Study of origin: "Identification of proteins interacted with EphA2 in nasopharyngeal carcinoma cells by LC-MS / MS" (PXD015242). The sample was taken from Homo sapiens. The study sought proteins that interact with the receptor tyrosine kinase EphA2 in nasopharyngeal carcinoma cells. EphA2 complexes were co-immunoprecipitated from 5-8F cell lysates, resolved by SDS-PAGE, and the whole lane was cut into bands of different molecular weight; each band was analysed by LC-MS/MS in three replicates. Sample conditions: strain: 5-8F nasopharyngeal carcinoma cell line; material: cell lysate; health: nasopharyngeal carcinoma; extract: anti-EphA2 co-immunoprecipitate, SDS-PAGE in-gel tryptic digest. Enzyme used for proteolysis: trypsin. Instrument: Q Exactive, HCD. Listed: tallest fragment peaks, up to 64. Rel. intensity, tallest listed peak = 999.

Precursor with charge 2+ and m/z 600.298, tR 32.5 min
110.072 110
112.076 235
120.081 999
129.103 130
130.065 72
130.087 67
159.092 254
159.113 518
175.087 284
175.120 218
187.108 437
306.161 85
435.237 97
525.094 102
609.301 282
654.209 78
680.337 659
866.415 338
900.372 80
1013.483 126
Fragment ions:
mz,ion
175.120,y(1) +R
435.237,y(3) +PY
609.301,y(5) +SS
680.337,y(6) +A
866.415,y(7) +W
1013.483,y(8) +F
187.108,b(2) +SV
159.113,a(2)
120.081,immonium F
159.092,immonium W
Possible peptides:
* SVFWASSPYR, very strong
Modified residues: none
Formula: C57H78N14O15
Intensity explained: 76%
Bond coverage: 6 of 9
Taxon: Homo sapiens
Stretches of unproven order: S1-V2, P8-Y9